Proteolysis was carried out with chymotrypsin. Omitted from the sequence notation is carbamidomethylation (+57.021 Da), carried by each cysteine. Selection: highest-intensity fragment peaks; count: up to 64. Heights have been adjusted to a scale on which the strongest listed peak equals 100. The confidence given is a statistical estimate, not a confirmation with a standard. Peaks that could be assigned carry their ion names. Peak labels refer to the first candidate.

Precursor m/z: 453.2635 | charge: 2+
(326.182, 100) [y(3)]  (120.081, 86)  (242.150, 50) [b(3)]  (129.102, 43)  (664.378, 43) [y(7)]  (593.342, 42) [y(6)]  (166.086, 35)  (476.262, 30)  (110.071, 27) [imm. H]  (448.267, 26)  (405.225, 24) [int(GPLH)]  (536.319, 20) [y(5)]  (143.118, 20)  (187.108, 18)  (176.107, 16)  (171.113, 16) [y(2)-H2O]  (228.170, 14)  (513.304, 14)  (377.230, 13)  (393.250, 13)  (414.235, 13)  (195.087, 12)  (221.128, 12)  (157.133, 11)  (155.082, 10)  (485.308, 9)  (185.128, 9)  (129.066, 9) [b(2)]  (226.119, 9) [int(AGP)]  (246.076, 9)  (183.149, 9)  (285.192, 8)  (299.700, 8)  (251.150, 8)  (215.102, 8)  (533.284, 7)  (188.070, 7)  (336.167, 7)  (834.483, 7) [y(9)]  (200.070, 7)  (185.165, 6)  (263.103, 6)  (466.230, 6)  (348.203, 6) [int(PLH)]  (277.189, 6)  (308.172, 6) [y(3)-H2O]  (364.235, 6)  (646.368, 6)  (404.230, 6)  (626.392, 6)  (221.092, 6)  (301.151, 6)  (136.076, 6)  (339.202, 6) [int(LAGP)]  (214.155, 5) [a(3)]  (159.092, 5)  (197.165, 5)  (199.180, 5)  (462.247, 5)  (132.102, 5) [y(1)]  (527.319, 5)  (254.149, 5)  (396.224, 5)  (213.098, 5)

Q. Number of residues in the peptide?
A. The peptide is 10 residues long.

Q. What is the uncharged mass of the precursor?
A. Neutral mass: 904.512 Da; formula: (m/z − 1.00728) × 2.

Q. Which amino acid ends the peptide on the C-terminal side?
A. L/I = leucine or isoleucine.

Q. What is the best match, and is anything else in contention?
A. AGLAGPLHGL [99%]

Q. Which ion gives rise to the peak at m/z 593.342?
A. The peak at m/z 593.342 is assigned to y(6), which represents the last 6 residues (GPLHGL), charge 1+.